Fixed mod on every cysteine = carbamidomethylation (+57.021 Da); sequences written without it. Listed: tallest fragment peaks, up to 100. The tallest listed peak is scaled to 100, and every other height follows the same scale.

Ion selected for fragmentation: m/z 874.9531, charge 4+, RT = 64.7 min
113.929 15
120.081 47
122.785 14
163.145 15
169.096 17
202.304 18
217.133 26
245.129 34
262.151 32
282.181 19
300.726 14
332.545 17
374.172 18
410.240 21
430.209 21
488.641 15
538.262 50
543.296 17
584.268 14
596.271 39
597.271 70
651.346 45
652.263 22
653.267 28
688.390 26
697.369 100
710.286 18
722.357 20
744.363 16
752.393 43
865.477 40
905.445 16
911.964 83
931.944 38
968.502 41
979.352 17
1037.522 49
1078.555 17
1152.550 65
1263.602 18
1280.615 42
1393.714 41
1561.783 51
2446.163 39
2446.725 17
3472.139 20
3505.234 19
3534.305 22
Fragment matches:
Imm-F 120.081
int. PA 169.096
int. PF-CO 217.133
int. PF 245.129
y2 262.151
int. IPA 282.181
y3-NH3 374.172
int. QIPA 410.240
int. PFGQ 430.209
y4 538.262
y5 651.346
b13++ 697.369
b7 722.357
y6 752.393
y7 865.477
b17++ 911.964
b18++ 968.502
y9 1037.522
y10 1152.550
y11 1280.615
b13 1393.714
y14 1561.783
First choice: AGAHKQEPFLSLNPFGQIPALQDGDLTLFESR (high)
Elemental formula: C158H242N42O48
Calculated mass: 3495.7787 Da
Precursor error: +1.3 ppm
Backbone bonds with an ion: 12 of 31
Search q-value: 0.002
Neutral mass: 3495.783 Da

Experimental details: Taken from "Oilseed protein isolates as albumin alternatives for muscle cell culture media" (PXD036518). Experimental condition: organism: Brassica napus; material: rapeseed protein isolate; extract: alkaline extraction, acid precipitation, soluble at pH 7.2, ultrafiltration 3 kDa. Peptides were generated by digestion with trypsin. These are HCD spectra acquired on Orbitrap Exploris 480.